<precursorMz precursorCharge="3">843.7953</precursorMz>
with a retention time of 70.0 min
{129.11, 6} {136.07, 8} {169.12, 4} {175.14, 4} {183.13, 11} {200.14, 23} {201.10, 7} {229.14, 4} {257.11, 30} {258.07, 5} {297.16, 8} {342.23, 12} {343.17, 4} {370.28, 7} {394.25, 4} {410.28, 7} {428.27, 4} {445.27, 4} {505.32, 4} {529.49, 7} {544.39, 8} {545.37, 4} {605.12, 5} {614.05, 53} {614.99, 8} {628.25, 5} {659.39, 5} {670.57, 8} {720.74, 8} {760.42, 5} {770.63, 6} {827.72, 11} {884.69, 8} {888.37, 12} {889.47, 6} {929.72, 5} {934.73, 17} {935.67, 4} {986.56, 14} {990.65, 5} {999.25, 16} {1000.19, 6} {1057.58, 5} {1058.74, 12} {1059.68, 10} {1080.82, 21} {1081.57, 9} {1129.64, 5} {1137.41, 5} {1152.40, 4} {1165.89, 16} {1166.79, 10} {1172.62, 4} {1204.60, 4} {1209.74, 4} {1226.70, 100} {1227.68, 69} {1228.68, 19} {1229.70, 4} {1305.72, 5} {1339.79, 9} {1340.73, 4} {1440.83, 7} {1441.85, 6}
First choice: AQGLYETINVTIPAGIQTDQKIR, 0.99
Modified residues: none; Calculated mass: 2528.3599 Da; Precursor error: +1.7 ppm; Intensity explained: 74%; Cleavages seen: 18 of 22; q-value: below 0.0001; Protein: DnaJ homolog subfamily A member 3, mitochondrial (Dnaja3, Q99M87); Residues: 365-387; Neutral mass: 2528.364 Da
Peak identities: 136.07 is immonium Y; 175.14 is y1; 183.13 is b2-17; 200.14 is b2; 229.14 is a3; 257.11 is b3; 342.23 is a4; 370.28 is b4; 505.32 is a5; 544.39 is y4; 614.05 is y11^2+; 659.39 is y5; 670.57 is y12^2+; 760.42 is y6; 770.63 is y14^2+; 827.72 is y15^2+; 888.37 is y7; 889.47 is y7 iso1; 934.73 is y17^2+; 999.25 is y18^2+; 1057.58 is b20^2+; 1058.74 is y9; 1059.68 is y9 iso1; 1080.82 is y19^2+; 1129.64 is y10; 1137.41 is y20^2+; 1165.89 is y21^2+; 1172.62 is b11-18; 1226.70 is y11; 1227.68 is y11 iso1; 1339.79 is y12; 1340.73 is y12 iso1; 1440.83 is y13; 1441.85 is y13 iso1

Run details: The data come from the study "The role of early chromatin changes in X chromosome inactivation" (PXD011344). Organism: Mus musculus. Sample conditions: strain: TX1072 female embryonic stem cell line or derived clone; material: embryonic stem cell nuclear extract; extract: anti-FLAG immunoprecipitation, on-bead digest. Proteolytic enzyme: trypsin. Which instrument and fragmentation? Orbitrap Fusion and HCD. The fragment scans are low resolution (about ±0.5 m/z).